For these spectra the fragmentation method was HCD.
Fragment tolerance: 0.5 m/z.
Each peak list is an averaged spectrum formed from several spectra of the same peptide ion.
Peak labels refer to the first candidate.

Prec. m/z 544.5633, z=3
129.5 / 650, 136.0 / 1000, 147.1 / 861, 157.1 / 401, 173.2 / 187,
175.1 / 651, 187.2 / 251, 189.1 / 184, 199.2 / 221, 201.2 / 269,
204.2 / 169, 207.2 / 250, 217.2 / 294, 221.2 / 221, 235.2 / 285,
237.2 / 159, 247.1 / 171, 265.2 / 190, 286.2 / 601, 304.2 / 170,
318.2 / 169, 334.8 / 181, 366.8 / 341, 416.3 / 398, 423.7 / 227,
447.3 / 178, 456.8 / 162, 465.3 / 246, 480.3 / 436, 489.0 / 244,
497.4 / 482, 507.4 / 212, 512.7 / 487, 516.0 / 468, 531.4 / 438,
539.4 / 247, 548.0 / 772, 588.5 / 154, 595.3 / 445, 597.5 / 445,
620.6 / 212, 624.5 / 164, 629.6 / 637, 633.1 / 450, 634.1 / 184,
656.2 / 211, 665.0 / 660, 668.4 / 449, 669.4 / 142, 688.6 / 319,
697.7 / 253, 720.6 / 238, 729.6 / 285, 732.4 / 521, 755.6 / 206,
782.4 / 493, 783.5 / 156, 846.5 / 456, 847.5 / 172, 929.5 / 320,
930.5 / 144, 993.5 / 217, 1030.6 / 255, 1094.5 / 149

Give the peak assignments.
136.0 Y immonium
147.1 a(2)
157.1 b(2)-H2O or y(1)-H2O
175.1 y(1) or b(2)
286.2 b(3)-H2O
304.2 b(3)
366.8 y(6)++
423.7 y(7)++
480.3 y(4)
497.4 y(8)++
516.0 y(13)+++
548.0 y(9)++
595.3 y(5)
620.6 b(11)++ or y(10)-H2O++
629.6 y(10)++
665.0 y(11)++
729.6 y(12)++ or b(13)++
732.4 y(6)
846.5 y(7)
847.5 y(7) isotope
993.5 y(8)
1094.5 y(9)

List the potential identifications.
SSEAYTFNHDSM(+15.99)AR
Reliability: confident

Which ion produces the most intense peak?
The ion at m/z 136.0 is Y immonium, corresponding to the immonium ion of tyrosine.

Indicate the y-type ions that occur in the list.
y4, y5, y6, y7, y8, y9, y10, y11 and y13.

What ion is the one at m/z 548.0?
The peak at m/z 548.0 is y(9)++: the last 9 residues (TFNHDSMAR), charge 2+.

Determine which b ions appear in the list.
b3.